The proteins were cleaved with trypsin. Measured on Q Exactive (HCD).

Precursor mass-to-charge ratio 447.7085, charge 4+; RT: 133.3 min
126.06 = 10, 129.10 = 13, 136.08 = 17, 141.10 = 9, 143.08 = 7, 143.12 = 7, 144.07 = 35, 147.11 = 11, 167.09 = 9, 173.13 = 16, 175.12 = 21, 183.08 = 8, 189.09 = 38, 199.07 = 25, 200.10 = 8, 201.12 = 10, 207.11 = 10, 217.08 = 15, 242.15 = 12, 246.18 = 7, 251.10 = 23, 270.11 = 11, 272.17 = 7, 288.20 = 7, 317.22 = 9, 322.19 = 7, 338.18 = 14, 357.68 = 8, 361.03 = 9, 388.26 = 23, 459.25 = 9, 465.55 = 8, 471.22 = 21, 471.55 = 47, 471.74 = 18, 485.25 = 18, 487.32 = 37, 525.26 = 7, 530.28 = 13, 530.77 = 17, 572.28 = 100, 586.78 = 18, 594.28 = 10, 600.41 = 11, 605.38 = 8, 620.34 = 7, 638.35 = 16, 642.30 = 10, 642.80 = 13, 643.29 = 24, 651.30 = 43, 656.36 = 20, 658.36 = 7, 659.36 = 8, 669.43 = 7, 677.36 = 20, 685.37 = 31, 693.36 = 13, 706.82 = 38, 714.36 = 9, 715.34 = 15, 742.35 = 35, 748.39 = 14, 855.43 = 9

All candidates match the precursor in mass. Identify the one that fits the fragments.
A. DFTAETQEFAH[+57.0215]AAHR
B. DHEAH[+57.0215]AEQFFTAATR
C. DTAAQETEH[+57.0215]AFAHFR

Option C, DTAAQETEH[+57.0215]AFAHFR.

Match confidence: 90%
Interpreted peaks: 651.30 y10++; 189.09 a2; 706.82 y11-NH3++; 742.35 y12-NH3++; 199.07 b2-H2O; 175.12 y1; 677.36 y5; 586.78 y9++; 471.74 y7++; 217.08 b2; 715.34 y11++; 748.39 y6; 642.80 y10-H2O++ isotope; 530.28 y4; 270.11 b3-H2O; 642.30 y10-H2O++; 459.25 y3; 322.19 y2